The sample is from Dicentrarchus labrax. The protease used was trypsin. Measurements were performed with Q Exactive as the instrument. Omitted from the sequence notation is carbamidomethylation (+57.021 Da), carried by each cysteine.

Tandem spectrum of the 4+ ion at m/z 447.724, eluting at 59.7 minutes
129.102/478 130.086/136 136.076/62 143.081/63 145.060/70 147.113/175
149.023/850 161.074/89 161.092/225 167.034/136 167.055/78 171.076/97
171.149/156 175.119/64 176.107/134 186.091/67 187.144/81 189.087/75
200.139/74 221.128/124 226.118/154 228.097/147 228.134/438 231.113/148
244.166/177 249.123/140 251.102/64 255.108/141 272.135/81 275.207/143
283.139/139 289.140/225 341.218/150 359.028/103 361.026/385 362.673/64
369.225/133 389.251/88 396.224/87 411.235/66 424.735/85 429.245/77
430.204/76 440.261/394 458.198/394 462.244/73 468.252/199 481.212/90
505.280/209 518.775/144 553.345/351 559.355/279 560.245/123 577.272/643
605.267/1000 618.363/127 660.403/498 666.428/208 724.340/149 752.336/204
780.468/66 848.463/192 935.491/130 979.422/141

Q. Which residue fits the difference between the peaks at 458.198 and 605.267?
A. For a gap of 147.069, the match is phenylalanine (F), with residue mass 147.068.

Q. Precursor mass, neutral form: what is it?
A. Evaluating 4 × (m/z − 1.00728) gives 1786.867 Da.

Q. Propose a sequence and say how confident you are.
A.
* DREGFFTSGMTLGNKK, probability 99%

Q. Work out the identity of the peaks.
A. 129.102 [y1-H2O], 130.086 [y1-NH3], 147.113 [y1], 255.108 [b2-NH3], 272.135 [b2], 275.207 [y2], 389.251 [y3], 396.224 [y7^2+], 424.735 [y8^2+], 429.245 [y4-NH3], 430.204 [a4], 458.198 [b4], 468.252 [y9^2+], 518.775 [y10^2+], 559.355 [y5], 577.272 [a5], 605.267 [b5], 660.403 [y6], 724.340 [a6], 752.336 [b6], 848.463 [y8], 935.491 [y9], 979.422 [b9-H2O]

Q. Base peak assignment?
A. The ion b5 gives the peak at m/z 605.267; it corresponds to the first 5 residues (DREGF), charge 1+.

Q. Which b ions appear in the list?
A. b2, b4, b5 and b6.